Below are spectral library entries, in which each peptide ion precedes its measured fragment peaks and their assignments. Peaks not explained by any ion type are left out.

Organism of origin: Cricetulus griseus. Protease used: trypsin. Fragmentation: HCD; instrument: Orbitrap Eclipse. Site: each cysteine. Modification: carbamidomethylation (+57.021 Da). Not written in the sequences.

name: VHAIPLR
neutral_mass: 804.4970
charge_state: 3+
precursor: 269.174
data:
  - {MZ: 110.071, height: 0.408, ion: "immonium H"}
  - {MZ: 112.087, height: 0.096, ion: "immonium R-NH3"}
  - {MZ: 157.109, height: 0.020, ion: "y1-H2O"}
  - {MZ: 158.093, height: 0.163, ion: "y1-NH3"}
  - {MZ: 175.119, height: 0.774, ion: "y1"}
  - {MZ: 181.109, height: 0.062, ion: "int. HA-CO"}
  - {MZ: 183.149, height: 0.156, ion: "int. IP-CO"}
  - {MZ: 193.132, height: 0.238, ion: "y3++"}
  - {MZ: 209.104, height: 0.281, ion: "int. HA"}
  - {MZ: 209.140, height: 0.094, ion: "a2"}
  - {MZ: 211.144, height: 0.077, ion: "int. IP"}
  - {MZ: 237.135, height: 1.000, ion: "b2"}
  - {MZ: 271.177, height: 0.147, ion: "y2-NH3"}
  - {MZ: 288.203, height: 0.827, ion: "y2"}
  - {MZ: 290.161, height: 0.090, ion: "b3-H2O"}
  - {MZ: 308.172, height: 0.966, ion: "b3"}
  - {MZ: 322.188, height: 0.024, ion: "int. HAI"}
  - {MZ: 367.246, height: 0.038, ion: "y3-H2O"}
  - {MZ: 368.230, height: 0.091, ion: "y3-NH3"}
  - {MZ: 385.257, height: 0.574, ion: "y3"}
  - {MZ: 393.262, height: 0.025, ion: "a4"}
  - {MZ: 421.257, height: 0.030, ion: "b4"}
ID confidence: 0.98